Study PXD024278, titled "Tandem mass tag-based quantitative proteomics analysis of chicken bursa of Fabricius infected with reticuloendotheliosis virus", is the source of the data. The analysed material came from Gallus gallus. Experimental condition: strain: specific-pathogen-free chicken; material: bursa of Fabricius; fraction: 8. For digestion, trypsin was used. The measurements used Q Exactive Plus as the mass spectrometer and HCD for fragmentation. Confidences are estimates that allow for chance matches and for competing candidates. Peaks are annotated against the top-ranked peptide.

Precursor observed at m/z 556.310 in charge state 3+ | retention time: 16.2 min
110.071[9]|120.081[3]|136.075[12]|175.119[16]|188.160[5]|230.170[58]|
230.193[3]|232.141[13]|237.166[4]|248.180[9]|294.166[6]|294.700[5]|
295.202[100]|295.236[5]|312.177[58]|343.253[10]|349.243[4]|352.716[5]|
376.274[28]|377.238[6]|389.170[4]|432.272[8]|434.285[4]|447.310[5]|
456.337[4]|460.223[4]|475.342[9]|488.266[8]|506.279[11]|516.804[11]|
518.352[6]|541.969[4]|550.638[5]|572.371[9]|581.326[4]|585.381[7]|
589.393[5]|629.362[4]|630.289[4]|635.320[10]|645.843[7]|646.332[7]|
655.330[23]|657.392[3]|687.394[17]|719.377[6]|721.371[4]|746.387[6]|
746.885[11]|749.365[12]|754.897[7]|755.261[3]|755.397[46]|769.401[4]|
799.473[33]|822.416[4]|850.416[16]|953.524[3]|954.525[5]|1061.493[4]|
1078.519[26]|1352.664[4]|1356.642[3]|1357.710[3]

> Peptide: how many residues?
It contains 10 residues.

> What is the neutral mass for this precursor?
1665.908 Da, the result of (m/z minus 1.00728) times 3.

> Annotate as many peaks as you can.
376.274  y1 +K[+229.1629]
589.393  y3 +GR
295.202  y3++
352.716  y4++ +D
516.804  y7++ +NTL
581.326  y8++ +E
645.843  y9++ +E
377.238  b1 +[+229.1629]-F
506.279  b2 +E
635.320  b3 +E
749.365  b4 +N
850.416  b5 +T
1078.519  b7 +LD
646.332  b9++ +GR
572.371  y3-NH3
687.394  y4-NH3
488.266  b2-H2O
1061.493  b7-NH3
349.243  a1
721.371  a4
822.416  a5
550.638  p-NH3+++
120.081  immonium F
230.170  tag ion

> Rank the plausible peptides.
1. [+229.1629]-FEENTLDGRK[+229.1629] | 0.99

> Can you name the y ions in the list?
y1, y3, y4, y7, y8 and y9.

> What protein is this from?
Fatty acid binding protein 5 (FABP5, A0A1D5PPQ2), residues 229 to 238.